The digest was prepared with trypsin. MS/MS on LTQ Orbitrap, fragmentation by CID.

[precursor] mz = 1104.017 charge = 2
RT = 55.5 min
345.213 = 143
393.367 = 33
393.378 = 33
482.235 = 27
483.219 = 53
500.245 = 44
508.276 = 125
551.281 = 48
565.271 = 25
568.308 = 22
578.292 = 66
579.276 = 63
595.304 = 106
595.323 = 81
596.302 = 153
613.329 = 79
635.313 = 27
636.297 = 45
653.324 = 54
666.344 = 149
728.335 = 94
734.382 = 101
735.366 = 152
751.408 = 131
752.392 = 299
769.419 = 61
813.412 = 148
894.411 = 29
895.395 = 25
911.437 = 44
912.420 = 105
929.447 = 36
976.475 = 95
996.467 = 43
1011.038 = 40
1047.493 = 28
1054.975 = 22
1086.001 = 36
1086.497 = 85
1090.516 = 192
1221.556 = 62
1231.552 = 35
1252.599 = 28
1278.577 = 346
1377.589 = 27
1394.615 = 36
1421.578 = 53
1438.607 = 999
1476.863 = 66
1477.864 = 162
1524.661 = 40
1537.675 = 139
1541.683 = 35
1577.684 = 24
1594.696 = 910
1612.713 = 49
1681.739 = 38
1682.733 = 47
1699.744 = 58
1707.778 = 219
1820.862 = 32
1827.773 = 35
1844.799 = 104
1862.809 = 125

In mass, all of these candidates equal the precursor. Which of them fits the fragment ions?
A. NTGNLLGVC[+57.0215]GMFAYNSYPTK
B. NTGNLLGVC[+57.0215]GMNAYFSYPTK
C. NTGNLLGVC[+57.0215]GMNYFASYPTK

Candidate C: NTGNLLGVC[+57.0215]GMNYFASYPTK.

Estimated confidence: confident, 99%
Assignments: 345.213 y3, 482.235 b5-H2O, 483.219 b5-NH3, 500.245 b5, 508.276 y4, 595.304 y5, 595.323 b6-H2O, 596.302 b6-NH3, 613.329 b6, 653.324 b7-NH3, 666.344 y6, 751.408 b8-H2O, 752.392 b8-NH3, 769.419 b8, 813.412 y7, 911.437 b9-H2O, 912.420 b9-NH3, 929.447 b9, 976.475 y8, 996.467 y18(2+), 1090.516 y9, 1221.556 y10, 1231.552 b12, 1278.577 y11, 1377.589 b13-NH3, 1394.615 b13, 1421.578 y12-NH3, 1438.607 y12, 1524.661 b14-NH3, 1537.675 y13, 1541.683 b14, 1577.684 y14-NH3, 1594.696 y14, 1612.713 b15, 1681.739 b16-H2O, 1682.733 b16-NH3, 1699.744 b16, 1707.778 y15, 1820.862 y16, 1844.799 b17-H2O, 1862.809 b17